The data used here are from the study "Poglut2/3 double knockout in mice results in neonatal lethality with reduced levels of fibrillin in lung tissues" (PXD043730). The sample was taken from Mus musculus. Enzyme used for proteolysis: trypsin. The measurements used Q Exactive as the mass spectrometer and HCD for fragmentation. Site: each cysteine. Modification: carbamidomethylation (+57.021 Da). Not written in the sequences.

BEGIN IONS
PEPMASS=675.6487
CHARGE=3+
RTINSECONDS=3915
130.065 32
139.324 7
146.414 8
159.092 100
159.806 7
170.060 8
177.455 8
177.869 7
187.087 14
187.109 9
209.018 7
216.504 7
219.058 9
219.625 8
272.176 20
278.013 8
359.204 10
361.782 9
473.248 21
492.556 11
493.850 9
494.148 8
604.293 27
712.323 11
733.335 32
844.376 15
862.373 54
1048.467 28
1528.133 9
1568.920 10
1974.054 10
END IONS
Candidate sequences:
1. VSNYVDWLWEEMNSPR - 0.99
Chemical formula: C91H129N23O28S; Error: +7.1 ppm; Intensity explained: 60%; Precursor neutral mass: 2023.924 Da
Ion assignments: {"272.176": "y2+", "359.204": "y3+", "473.248": "y4+", "604.293": "y5+", "733.335": "y6+", "862.373": "y7+", "1048.467": "y8+", "187.109": "b2+", "844.376": "y7-H2O+", "159.092": "imm W"}